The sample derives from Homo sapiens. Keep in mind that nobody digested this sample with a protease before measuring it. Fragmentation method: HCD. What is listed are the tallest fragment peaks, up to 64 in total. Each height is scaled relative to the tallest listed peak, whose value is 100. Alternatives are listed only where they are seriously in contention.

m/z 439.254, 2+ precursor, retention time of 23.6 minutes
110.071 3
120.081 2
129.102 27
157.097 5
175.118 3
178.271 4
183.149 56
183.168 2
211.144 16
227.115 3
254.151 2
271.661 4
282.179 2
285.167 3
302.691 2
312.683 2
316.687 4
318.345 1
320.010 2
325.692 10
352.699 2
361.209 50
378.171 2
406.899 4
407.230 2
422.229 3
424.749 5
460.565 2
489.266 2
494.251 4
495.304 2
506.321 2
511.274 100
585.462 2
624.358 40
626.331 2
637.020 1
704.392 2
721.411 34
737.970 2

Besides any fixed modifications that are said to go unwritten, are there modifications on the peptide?
None to report.

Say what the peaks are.
y5 = 511.274, int(PI-CO) = 183.149, y7++ = 361.209, y6 = 624.358, y7 = 721.411, a2 = 129.102, int(PI) = 211.144, b2 = 157.097, y5-NH3 = 494.251, int(AGR) = 285.167, y2 = 227.115, y4-H2O = 422.229, imm H = 110.071, y7-NH3 = 704.392, b3 = 254.151, int(PIA) = 282.179, int(PIAGR) = 495.304, y7-NH3++ = 352.699, y6++ = 312.683

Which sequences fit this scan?
GVPIAGRHA (0.99)